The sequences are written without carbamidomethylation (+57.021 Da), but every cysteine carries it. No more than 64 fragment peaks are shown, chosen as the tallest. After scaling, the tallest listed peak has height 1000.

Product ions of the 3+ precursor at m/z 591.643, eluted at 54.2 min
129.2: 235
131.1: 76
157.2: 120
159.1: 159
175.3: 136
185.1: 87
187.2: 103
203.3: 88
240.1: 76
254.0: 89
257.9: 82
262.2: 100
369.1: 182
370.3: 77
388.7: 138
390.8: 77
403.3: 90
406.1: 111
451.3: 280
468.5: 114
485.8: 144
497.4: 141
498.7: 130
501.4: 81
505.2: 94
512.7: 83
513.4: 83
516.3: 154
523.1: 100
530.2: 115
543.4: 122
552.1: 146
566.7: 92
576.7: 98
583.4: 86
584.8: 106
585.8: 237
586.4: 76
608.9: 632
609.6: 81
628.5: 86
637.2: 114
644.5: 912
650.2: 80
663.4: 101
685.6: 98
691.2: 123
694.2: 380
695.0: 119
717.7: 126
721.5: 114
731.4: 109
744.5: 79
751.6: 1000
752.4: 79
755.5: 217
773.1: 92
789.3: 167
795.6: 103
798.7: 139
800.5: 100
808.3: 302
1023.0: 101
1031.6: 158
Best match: GTLDVALSDEELAQRR (99%)
Chemical formula: C73H125N23O28
Bonds covered: 8 of 15
Protein's organism: Methylorubrum extorquens
Observed mass: 1771.907 Da
Residues whose order the peaks leave open: G1-T2, L7-D9, E10-L12, A13-R15
Annotation: 751.6 (y(13)^2); 644.5 (y(11)^2); 608.9 (y(10)^2); 694.2 (y(12)^2); 808.3 (y(14)^2); 451.3 (y(7)^2); 585.8 (p-18^3); 159.1 (b(2)); 175.3 (y(1)); 530.2 (y(4)); 501.4 (b(10)^2 or y(13)^3); 131.1 (a(2))

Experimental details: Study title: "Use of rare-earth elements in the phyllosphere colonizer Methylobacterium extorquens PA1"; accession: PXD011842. organism=Methylorubrum extorquens PA1. The sample: strain: PA1; material: bacterial cells. Digestion protease: trypsin. Instrument = Orbitrap Fusion; fragmentation = HCD. Fragments were measured at unit resolution, so match them within 0.5 m/z.